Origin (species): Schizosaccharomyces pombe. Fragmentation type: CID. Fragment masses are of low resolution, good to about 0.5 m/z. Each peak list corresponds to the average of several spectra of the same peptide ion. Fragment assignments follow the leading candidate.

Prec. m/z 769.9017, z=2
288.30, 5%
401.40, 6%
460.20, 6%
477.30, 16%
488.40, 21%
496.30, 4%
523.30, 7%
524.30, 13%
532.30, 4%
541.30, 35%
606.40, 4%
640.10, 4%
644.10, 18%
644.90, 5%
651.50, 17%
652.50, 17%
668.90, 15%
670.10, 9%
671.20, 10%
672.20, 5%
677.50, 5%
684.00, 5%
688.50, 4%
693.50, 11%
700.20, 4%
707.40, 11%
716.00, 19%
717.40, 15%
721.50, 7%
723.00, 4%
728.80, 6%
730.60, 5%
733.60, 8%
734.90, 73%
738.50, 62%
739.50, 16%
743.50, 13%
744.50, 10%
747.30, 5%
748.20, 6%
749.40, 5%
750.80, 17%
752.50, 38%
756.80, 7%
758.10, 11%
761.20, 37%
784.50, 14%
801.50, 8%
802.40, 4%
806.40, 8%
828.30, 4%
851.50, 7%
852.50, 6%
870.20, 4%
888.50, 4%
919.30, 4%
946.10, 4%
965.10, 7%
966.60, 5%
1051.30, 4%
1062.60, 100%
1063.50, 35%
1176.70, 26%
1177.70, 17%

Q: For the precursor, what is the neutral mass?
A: The value is 1537.789 Da, the product of (m/z − 1.00728) and 2.

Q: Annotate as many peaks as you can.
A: y2 (288.30); y3 (401.40); b4-NH3 (460.20); b4 (477.30); y4 (488.40); y11-H2O^2 (644.10); y5 (651.50); b6 (688.50); y6-NH3 (721.50); y6 (738.50); y6 iso1 (739.50); precursor-H2O^2 (761.20); b7-NH3 (784.50); b7 (801.50); b7 iso1 (802.40); y7 (851.50); b8 (888.50); y9 (1062.60); y9 iso1 (1063.50); y10 (1176.70); y10 iso1 (1177.70)

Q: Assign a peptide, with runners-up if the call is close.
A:
* FSQNPNLSYSIIR, 99%

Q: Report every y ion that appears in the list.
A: y2, y3, y4, y5, y6, y7, y9 and y10.